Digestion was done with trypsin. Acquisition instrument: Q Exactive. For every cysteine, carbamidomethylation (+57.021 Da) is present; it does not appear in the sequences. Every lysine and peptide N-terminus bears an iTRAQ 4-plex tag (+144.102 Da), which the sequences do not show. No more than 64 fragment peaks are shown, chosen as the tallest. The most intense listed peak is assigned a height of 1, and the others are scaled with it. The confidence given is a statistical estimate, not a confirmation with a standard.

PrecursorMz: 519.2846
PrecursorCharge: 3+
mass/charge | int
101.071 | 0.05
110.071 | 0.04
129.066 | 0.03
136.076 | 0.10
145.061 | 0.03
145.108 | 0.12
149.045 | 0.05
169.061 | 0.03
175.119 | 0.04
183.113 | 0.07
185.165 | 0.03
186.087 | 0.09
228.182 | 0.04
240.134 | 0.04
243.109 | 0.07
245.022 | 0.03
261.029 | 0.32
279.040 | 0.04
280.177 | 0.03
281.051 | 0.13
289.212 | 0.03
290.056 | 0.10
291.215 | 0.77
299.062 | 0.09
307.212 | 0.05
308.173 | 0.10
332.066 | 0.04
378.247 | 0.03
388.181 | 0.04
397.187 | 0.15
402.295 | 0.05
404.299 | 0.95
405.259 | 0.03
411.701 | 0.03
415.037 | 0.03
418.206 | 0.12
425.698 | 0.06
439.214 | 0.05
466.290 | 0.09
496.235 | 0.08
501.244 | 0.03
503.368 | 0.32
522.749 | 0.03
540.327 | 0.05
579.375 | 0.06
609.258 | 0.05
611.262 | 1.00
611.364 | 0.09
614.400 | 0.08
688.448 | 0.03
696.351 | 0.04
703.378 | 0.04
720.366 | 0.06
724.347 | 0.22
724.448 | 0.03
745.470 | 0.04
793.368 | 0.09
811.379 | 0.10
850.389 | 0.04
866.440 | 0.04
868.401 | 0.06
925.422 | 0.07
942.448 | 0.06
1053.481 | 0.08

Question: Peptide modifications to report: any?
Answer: No, none to report.

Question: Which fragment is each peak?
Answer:
m/z 291.22: y1+
m/z 404.30: y2+
m/z 503.37: y3+
m/z 688.45: y5+
m/z 745.47: y6+
m/z 308.17: b1+
m/z 439.21: b2+
m/z 496.24: b3+
m/z 611.26: b4+
m/z 724.35: b5+
m/z 811.38: b6+
m/z 868.40: b7+
m/z 925.42: b8+
m/z 1053.48: b9+
m/z 614.40: y4-NH3+
m/z 793.37: b6-H2O+
m/z 850.39: b7-H2O+
m/z 280.18: a1+
m/z 696.35: a5+
m/z 145.06: internal SG
m/z 186.09: internal GQ
m/z 243.11: internal GGQ
m/z 101.07: imm Q
m/z 136.08: imm Y
m/z 145.11: tag ion

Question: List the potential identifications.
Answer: YMGDLSGGQVLK 99%

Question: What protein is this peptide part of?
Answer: Heme oxygenase 2 (Hmox2, O70252), residues 156 to 167.

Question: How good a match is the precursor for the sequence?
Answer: The calculated m/z comes out at 519.2846, for an error of 0.0 ppm.

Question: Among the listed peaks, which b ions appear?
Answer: b1, b2, b3, b4, b5, b6, b7, b8 and b9.